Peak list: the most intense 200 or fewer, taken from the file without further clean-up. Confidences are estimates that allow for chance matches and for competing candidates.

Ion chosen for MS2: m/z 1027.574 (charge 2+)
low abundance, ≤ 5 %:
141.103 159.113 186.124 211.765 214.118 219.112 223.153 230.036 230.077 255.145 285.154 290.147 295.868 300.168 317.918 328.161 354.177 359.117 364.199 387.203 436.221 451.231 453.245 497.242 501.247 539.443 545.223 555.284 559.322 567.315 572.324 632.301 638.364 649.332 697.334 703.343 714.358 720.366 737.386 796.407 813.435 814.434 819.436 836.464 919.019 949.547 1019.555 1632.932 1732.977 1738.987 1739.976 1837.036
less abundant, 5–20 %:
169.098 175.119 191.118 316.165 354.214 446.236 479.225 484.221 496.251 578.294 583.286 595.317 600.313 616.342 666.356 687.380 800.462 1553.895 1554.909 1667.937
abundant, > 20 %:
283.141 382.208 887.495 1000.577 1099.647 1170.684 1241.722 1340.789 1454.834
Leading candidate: AFPANVNVAAVLSLAGIGVDR - 0.98
PTMs: none
Formula: C92H152N26O27
Calculated monoisotopic mass: 2053.1320 Da
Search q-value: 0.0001
Protein match: L-aspartate dehydrogenase (nadX, A0A060HLV1)
Precursor neutral mass: 2053.133 Da
Peak annotations: [(175.119, "y1"), (290.147, "y2"), (446.236, "y4"), (559.322, "y5"), (616.342, "y6"), (687.380, "y7"), (800.462, "y8"), (887.495, "y9"), (1000.577, "y10"), (1099.647, "y11"), (1170.684, "y12"), (1241.722, "y13"), (1340.789, "y14"), (1454.834, "y15"), (1553.895, "y16"), (1667.937, "y17"), (1738.987, "y18"), (219.112, "b2"), (316.165, "b3"), (387.203, "b4"), (501.247, "b5"), (600.313, "b6"), (714.358, "b7"), (484.221, "b5-17"), (583.286, "b6-17"), (697.334, "b7-17"), (191.118, "a2"), (572.324, "a6"), (141.103, "int. PA-28"), (169.098, "int. PA"), (186.124, "int. NV-28"), (214.118, "int. NV"), (283.141, "int. PAN"), (285.154, "int. ANV"), (328.161, "int. NVN"), (382.208, "int. PANV"), (496.251, "int. PANVN"), (595.317, "int. PANVNV"), (1554.909, "y16 iso1"), (1739.976, "y18 iso1")]

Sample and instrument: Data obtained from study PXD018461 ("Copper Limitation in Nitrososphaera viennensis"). The origin of the sample is Nitrososphaera viennensis EN76. Sample conditions: strain: EN76; material: cells; treatment: copper limitation (TETA chelator); time: 13 days; extract: TRIzol protein extract. Proteolysis was carried out with trypsin. Acquisition instrument: Q Exactive Plus. Charge deconvolution was applied to those fragments whose charge was readable.